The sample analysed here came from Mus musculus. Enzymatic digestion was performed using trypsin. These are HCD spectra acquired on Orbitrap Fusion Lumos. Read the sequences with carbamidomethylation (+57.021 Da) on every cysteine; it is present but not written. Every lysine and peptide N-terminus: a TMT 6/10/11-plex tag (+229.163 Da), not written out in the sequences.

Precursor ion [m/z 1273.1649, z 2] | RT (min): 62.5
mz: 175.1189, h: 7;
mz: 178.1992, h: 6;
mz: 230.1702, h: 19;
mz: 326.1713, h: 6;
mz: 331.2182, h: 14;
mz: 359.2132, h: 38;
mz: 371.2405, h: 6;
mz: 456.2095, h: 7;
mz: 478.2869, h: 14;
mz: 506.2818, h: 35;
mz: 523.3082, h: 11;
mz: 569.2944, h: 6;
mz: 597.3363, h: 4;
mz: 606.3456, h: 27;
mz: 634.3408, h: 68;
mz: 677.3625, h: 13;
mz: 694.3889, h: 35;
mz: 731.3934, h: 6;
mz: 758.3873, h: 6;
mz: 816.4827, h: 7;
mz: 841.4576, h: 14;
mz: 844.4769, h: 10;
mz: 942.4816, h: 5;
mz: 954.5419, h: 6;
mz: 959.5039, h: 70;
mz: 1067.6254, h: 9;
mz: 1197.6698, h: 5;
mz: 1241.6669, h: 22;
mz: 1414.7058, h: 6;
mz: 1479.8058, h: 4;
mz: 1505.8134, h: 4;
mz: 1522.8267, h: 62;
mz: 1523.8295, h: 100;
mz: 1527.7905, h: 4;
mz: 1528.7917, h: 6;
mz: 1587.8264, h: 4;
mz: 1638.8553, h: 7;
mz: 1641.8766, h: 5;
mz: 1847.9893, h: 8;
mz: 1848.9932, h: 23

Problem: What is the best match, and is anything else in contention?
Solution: EFQPLDPTQELIFPPELM[+15.9949]R - 99%

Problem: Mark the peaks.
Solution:
175.1189 y1+
230.1702 cleaved tag
326.1713 int(PLD)
331.2182 a1+
359.2132 b1+
371.2405 y3-CH4SO+
456.2095 int(PTQE)
478.2869 a2+
506.2818 b2+
569.2944 int(PTQEL)
597.3363 y5-CH4SO+
606.3456 a3+
634.3408 b3+
694.3889 y6-CH4SO+
731.3934 b4+
758.3873 y6+
816.4827 a5+
841.4576 y7-CH4SO+
844.4769 b5+
942.4816 b6-NH3+
954.5419 y8-CH4SO+
959.5039 b6+
1067.6254 y9-CH4SO+
1414.7058 b10+
1522.8267 y13-CH4SO+
1523.8295 y13-CH4SO+ isotope
1527.7905 b11+
1528.7917 b11+ isotope
1847.9893 y16-CH4SO+